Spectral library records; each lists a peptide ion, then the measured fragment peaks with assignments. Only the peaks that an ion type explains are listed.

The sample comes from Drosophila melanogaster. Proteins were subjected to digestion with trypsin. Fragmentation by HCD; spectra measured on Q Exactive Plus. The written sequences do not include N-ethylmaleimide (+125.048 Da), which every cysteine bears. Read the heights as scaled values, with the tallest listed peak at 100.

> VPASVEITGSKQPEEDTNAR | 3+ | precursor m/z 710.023
169.097 14 internal-PA
169.134 14 a2
175.119 6 y1
197.129 18 b2
256.129 9 internal-PAS
268.166 9 b3
337.187 13 b4-H2O
355.198 13 b4
426.272 4 a5
436.256 8 b5-H2O
454.267 6 b5
461.247 12 y4
466.209 33 y8++
484.241 10 internal-PASVE
521.234 11 y9-H2O++
555.314 7 a6
576.275 9 y5
583.309 9 b6
590.323 8 b12-H2O++
597.326 8 internal-PASVEI
599.328 11 b12++
666.312 14 y12++
677.000 83 y19+++
696.393 5 b7
704.021 6 p-H2O+++
704.352 9 p-NH3+++
705.315 11 y6
716.837 28 y13++
773.379 23 y14++
828.896 5 y15-H2O++
829.396 6 y15-H2O++ M+1
834.356 7 y7
837.901 41 y15++
887.434 16 y16++
922.441 5 y17-NH3++
930.951 44 y17++
931.406 100 y8
957.959 5 y18-NH3++
966.470 51 y18++
1014.996 22 y19++
1059.473 15 y9
1069.589 9 b11
1197.651 6 b12
Match probability: 0.99

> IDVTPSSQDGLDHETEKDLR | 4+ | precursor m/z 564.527
171.113 12 internal-GL
175.119 11 y1
185.092 8 internal-PS
187.108 19 internal-DV-CO
201.124 47 a2
215.103 16 internal-DV
229.118 39 b2
231.098 7 internal-ET
288.203 77 y2
316.150 12 internal-DVT
328.187 12 b3
411.224 7 b4-H2O
429.235 14 b4
514.263 14 y8++
515.211 8 internal-PSSQD
609.623 100 y16+++
643.306 29 y17+++
656.829 24 y11++
714.342 26 y12++
761.416 10 y6
769.861 9 y13-NH3++
821.888 22 y14++
865.403 29 y15++
905.423 8 y16-NH3++
913.930 53 y16++
964.453 8 y17++
1027.520 8 y8
Match probability: 0.99

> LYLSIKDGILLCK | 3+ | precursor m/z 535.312
129.103 40 y1-H2O
130.087 9 y1-NH3
136.076 81 imm Y
147.113 13 y1
173.129 16 internal-LS-CO
199.181 17 internal-IL-CO
201.124 14 internal-LS
227.176 6 internal-IL
242.187 6 internal-IK
249.160 100 a2
277.155 37 b2
375.170 26 y2
488.254 10 y3
507.787 13 y8++
564.330 7 y9++
601.339 11 y4
607.845 29 y10++
655.382 9 y11-H2O++
664.387 76 y11++
745.919 26 y12++
771.443 7 y6
886.471 21 y7
1014.567 15 y8
1214.683 5 y10
Match probability: 0.99

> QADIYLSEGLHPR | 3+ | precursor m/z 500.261
110.072 23 imm H
136.076 80 imm Y
172.108 13 a2
175.119 26 y1
200.103 33 b2
205.119 16 y3++
272.172 60 y2
290.172 18 y5++
315.130 19 b3
392.182 25 internal-DIY
398.210 42 y7++
409.231 37 y3
410.203 23 b4-H2O
411.186 21 b4-NH3
454.751 45 y8++
494.257 58 p-H2O+++
522.314 12 y4
536.283 46 y9++
573.267 39 b5-H2O
579.337 61 y5
686.350 13 b6-H2O
708.380 35 y6
795.411 100 y7
908.496 21 y8
Match probability: 0.99

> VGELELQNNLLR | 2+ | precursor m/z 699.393
101.072 15 imm Q
102.055 26 imm E
129.103 22 a2
157.097 39 b2
175.119 37 y1
187.072 23 internal-GE
215.139 21 internal-EL-CO
225.123 9 internal-EL-H2O
242.150 7 internal-LQ
243.134 34 internal-EL
258.145 8 a3
286.140 84 b3
288.203 21 y2
300.156 32 internal-GEL
371.229 16 a4
399.224 19 b4
401.287 8 y3
429.198 16 internal-GELE
500.275 8 a5
510.256 8 b5-H2O
515.331 18 y4
528.267 16 b5
629.374 45 y5
641.354 10 b6
690.385 8 p-H2O++
740.405 10 y6-NH3
757.432 77 y6
870.516 100 y7
982.537 9 y8-NH3
999.559 96 y8
1112.644 31 y9
1298.712 12 y11
Match probability: 0.99